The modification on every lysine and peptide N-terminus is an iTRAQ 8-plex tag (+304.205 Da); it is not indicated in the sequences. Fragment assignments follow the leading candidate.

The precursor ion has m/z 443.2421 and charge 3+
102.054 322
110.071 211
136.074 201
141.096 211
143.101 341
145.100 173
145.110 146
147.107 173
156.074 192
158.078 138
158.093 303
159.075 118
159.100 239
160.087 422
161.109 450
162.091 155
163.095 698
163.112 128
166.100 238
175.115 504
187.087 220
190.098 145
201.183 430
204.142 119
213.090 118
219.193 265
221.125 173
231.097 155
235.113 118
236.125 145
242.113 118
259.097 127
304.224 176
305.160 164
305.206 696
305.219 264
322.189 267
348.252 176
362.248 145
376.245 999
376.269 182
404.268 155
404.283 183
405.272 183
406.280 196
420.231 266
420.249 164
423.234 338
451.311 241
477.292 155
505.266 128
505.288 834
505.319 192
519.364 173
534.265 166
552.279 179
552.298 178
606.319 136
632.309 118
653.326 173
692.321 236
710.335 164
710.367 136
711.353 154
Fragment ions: 376.245 -> b1; 505.288 -> b2; 175.115 -> y1; 423.234 -> y3; 102.054 -> imm E; 158.093 -> y1-NH3; 322.189 -> y2; 692.321 -> y6-H2O; 552.279 -> y4; 348.252 -> a1; 653.326 -> y5; 534.265 -> y4-H2O; 305.160 -> y2-NH3; 710.335 -> y6; 477.292 -> a2
Sequence: AEIGTETFR, almost certain, 99%
Modifications: only the fixed ones
Chemical formula: C51[13C]7H94N15[15N]O19
Theoretical neutral mass: 1326.7086 Da
Cleavages seen: 8 of 8
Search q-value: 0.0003
Protein match: CRISPR-associated protein Cas5 (TEU_06665, A0A097QU85)
Taxon: Thermococcus eurythermalis
Neutral mass: 1326.704 Da
Residues whose order the peaks leave open: none

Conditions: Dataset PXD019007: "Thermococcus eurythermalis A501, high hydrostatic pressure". Derived from Thermococcus eurythermalis. Quantitative proteomics of the hyperthermophilic, piezophilic archaeon Thermococcus eurythermalis A501 under extreme stresses, here high hydrostatic pressure. Cells grown at 40 MPa (at 85°C and 95°C) were compared with the optimal condition (85°C, pH 7, 2.3% NaCl, 10 MPa), using quadruplicate cultures and 8-plex iTRAQ labelling. The sample: strain: A501; material: cells; medium: Thermococcales rich medium; genome: CP008887-CP008888. Protease for the digest: trypsin. Source instrument: TripleTOF 5600.